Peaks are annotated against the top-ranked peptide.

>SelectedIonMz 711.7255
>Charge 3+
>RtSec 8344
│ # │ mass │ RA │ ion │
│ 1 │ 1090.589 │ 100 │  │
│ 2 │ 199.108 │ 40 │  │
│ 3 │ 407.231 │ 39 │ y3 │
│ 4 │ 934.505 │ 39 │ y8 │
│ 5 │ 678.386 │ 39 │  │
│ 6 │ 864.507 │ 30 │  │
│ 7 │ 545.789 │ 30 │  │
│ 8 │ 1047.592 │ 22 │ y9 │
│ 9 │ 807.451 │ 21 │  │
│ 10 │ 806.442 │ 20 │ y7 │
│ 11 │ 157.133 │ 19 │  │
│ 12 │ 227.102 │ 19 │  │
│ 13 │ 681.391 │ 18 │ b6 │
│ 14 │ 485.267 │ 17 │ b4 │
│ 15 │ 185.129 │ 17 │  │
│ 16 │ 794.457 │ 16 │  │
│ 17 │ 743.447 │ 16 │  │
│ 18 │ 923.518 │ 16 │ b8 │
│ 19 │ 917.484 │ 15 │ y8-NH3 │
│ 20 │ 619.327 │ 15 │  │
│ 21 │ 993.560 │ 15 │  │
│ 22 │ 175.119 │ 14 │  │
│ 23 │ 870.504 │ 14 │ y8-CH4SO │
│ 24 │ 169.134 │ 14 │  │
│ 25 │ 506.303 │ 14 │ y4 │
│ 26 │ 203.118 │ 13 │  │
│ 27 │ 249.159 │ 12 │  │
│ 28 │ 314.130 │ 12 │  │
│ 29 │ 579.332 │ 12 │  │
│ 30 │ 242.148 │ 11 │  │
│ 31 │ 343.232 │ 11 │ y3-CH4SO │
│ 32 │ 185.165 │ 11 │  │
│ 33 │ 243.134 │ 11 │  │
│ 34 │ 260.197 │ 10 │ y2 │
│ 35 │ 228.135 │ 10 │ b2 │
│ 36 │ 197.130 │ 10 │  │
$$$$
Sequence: LNKEPVIEYLQSNVVM(ox)LK
Confidence in the match: 0.99
Precursor error: -0.2 ppm
Backbone bonds with an ion: 10 of 17
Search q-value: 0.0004
Protein match: Aconitate hydratase B (acnB, B8C3V9)
Observed mass: 2132.155 Da
Stretches of unproven order: L1-N2, K3-E4, P5-V6, I7-E8, S12-V14, L17-K18

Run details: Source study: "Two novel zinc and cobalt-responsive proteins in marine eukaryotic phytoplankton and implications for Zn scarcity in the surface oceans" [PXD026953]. The peptides come from proteins digested with trypsin. These spectra were measured on Q Exactive.